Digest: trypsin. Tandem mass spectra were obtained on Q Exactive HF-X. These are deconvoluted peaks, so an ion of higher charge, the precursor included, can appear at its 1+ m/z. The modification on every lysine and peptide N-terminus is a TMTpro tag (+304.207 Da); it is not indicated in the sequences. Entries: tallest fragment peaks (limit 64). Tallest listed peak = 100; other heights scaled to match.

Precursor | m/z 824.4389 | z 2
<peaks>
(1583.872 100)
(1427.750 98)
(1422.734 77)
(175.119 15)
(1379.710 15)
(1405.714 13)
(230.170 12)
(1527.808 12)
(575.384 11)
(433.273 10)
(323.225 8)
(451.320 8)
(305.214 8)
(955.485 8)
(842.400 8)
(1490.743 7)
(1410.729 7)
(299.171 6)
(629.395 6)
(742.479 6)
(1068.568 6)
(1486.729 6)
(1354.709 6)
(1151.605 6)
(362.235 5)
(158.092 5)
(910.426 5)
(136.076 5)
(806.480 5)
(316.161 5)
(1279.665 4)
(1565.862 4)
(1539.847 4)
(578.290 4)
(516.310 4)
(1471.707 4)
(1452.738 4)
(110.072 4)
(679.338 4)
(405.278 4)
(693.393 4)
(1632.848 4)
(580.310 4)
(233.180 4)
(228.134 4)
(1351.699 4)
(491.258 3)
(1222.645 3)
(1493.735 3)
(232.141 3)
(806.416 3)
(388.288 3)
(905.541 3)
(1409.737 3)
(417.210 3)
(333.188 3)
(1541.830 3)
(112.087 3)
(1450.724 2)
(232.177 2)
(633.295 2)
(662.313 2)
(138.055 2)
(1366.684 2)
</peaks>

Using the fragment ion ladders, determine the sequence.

Given a precursor m/z of 824.4389 and a charge of 2+, the neutral mass equals 1646.863 Da.

y series, C-terminal residue first, counted from water plus a proton (19.018):
y1 175.119: +156.101 = R
y2 232.141: +57.022 = G
y3 333.188: +101.047 = T
y5 491.258: +158.070 = possibly A + S, or G + T
y6 578.290: +87.032 = S
y7 679.338: +101.048 = T
y8 842.400: +163.062 = Y
y9 955.485: +113.085 = L/I
y10 1068.568: +113.083 = L/I
Between the last y ion and the whole peptide (MH+): 579.30 = possibly M(+15.99) + Q, after taking off the terminal +304.21

b series, N-terminal residue first, counted from a proton (1.007):
b1 362.235: +361.228 = G with the terminal +304.21
b2 433.273: +71.038 = A
b3 580.310: +147.037 = M(+15.99)
b4 693.393: +113.083 = L/I
b5 806.480: +113.087 = L/I

These singly charged ions give only part of the sequence: GAM[+15.9949]LLYTS<gap 158.070>TGR. L = Leu or Ile.

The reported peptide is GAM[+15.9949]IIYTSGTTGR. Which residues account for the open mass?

- GT: calculated 158.069, observed 158.070
The peptide's calculated mass is 1646.862 Da.

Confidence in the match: confident, 99%
Annotation: 112.087: immonium R-NH3, 136.076: immonium Y, 158.092: y1-NH3, 175.119: y1, 232.141: y2, 305.214: tag ion, 316.161: y3-NH3, 333.188: y3, 362.235: b1, 405.278: a2, 417.210: y4-NH3, 433.273: b2, 491.258: y5, 516.310: b3-CH4SO, 578.290: y6, 580.310: b3, 629.395: b4-CH4SO, 662.313: y7-NH3, 679.338: y7, 693.393: b4, 742.479: b5-CH4SO, 806.480: b5, 842.400: y8, 905.541: b6-CH4SO, 955.485: y9, 1068.568: y10, 1151.605: y11-CH4SO, 1222.645: y12-CH4SO